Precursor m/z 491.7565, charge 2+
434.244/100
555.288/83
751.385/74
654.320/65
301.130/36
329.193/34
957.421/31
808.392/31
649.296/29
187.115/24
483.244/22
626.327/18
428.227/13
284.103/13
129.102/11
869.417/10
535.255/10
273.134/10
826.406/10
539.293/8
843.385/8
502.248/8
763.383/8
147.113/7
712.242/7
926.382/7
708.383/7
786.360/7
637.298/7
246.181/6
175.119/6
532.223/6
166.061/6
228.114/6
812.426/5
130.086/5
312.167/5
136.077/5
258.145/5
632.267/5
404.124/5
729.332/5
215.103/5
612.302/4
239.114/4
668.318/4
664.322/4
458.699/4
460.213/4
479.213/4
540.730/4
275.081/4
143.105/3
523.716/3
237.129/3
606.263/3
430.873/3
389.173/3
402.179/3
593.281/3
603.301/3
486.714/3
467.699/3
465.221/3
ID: DVGRPQ[+0.9840]PGR
P(correct): 0.98
Formula: C40H67N15O14
Precursor error: -0.8 ppm
Share of listed intensity explained: 46%
Backbone bonds with an ion: 5 of 8
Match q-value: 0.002
From protein: Transgelin-2 (TAGLN2, P37802)
Protein positions: 41-49
Species: Homo sapiens
Precursor neutral mass: 981.498 Da
Residues whose order the peaks leave open: G3-R4, P5-Q6, P7-G8
Fragment ions: 175.119 (y1), 215.103 (b2), 312.167 (y3-17), 329.193 (y3), 428.227 (b4), 434.244 (y8(2+)), 483.244 (precursor-17(2+)), 555.288 (y5), 626.327 (a6), 637.298 (b6-17), 654.320 (b6), 808.392 (b8)

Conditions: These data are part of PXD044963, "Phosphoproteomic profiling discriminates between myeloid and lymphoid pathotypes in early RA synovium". Organism(s): Homo sapiens. Sample details: material: synovial tissue biopsy; clinical group: rheumatoid arthritis, lymphoid pathotype; treatment: none (treatment-naive); extract: total proteome. Digest: trypsin. Instrument = Q Exactive.